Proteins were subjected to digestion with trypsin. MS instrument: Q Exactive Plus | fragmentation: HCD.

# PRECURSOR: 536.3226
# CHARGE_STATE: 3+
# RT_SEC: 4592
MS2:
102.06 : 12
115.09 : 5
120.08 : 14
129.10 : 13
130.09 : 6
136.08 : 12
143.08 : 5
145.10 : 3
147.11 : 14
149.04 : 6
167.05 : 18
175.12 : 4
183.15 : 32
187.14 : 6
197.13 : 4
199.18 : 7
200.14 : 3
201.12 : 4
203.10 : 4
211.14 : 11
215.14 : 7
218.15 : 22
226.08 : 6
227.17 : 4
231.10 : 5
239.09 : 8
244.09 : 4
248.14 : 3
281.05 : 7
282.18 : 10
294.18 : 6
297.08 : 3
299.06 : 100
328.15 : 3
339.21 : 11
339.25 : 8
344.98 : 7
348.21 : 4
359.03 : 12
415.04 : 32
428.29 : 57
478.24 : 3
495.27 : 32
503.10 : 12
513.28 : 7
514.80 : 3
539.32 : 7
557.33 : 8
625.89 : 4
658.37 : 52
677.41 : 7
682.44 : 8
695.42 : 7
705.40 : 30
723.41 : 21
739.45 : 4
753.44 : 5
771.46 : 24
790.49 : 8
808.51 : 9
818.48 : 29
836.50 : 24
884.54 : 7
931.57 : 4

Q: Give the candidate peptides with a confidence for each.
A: ENLRPILLTEPIAK [high]

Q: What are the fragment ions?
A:
- a1, 102.06
- y1-H2O, 129.10
- y1-NH3, 130.09
- y1, 147.11
- internal-PI-CO, 183.15
- internal-LT-CO, 187.14
- internal-LT-H2O, 197.13
- internal-IL-CO, 199.18
- y2-H2O, 200.14
- y2-NH3, 201.12
- internal-TE-CO, 203.10
- internal-PI, 211.14
- internal-LT, 215.14
- y2, 218.15
- b2-H2O, 226.08
- internal-IL, 227.17
- internal-TE, 231.10
- b2, 244.09
- b4-H2O^2+, 248.14
- internal-PIA, 282.18
- internal-TEP, 328.15
- y4, 428.29
- b4-H2O, 495.27
- b4, 513.28
- y5-H2O, 539.32
- y5, 557.33
- y11^2+, 625.89
- y6, 658.37
- y12^2+, 682.44
- a6, 695.42
- b6-H2O, 705.40
- b6, 723.41
- y13^2+, 739.45
- y7-H2O, 753.44
- y7, 771.46
- a7, 808.51
- b7-H2O, 818.48
- b7, 836.50
- y8, 884.54
- b8-H2O, 931.57

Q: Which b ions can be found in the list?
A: b2, b4, b6 and b7.

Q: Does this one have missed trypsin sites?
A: There are none.